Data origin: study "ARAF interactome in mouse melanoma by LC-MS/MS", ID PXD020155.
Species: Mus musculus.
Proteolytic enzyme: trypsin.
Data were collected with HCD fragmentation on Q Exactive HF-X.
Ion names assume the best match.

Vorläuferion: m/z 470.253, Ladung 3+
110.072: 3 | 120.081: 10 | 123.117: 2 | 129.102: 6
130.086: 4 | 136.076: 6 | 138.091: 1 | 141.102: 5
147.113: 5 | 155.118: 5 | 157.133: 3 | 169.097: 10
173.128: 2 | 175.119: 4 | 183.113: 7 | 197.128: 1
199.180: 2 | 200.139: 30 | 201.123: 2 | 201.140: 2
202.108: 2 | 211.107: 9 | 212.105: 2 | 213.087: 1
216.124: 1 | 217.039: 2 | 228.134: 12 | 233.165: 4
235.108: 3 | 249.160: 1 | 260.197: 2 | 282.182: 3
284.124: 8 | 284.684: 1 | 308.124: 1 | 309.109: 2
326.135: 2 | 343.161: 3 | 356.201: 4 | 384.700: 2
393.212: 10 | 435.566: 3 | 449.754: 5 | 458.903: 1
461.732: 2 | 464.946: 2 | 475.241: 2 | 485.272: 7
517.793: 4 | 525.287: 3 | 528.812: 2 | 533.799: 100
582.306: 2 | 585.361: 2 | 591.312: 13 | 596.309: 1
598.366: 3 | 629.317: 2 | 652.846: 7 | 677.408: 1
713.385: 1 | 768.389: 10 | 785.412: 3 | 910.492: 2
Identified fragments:
| m/z | ion |
|---|---|
| 141.102 | int. PA-CO |
| 169.097 | int. PA |
| 175.119 | y1 |
| 200.139 | a2 |
| 211.107 | b2-NH3 |
| 213.087 | int. DP |
| 228.134 | b2 |
| 282.182 | int. PAL |
| 284.124 | int. DPA |
| 326.135 | b3-NH3 |
| 343.161 | b3 |
| 356.201 | y10³⁺ |
| 384.700 | y7-NH3²⁺ |
| 393.212 | y7²⁺ |
| 449.754 | y8²⁺ |
| 475.241 | y4 |
| 485.272 | y9²⁺ |
| 525.287 | y10-NH3²⁺ |
| 533.799 | y10²⁺ |
| 582.306 | y11-H2O²⁺ |
| 591.312 | y11²⁺ |
| 768.389 | y7-NH3 |
| 785.412 | y7 |
Rank 1: NLDPALPGRWGGR
Confidence in the match: 0.99
Alternative assignments: none
Theoretical neutral mass: 1407.7371 Da
Bond coverage: 7 of 12
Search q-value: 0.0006
Protein: Mortality factor 4-like protein 2 (Morf4l2, Q9R0Q4)
Protein positions: 50-62
Observed mass: 1407.737 Da
Order not fixed by the main ion series: N1-L2, P7-R9, W10-G12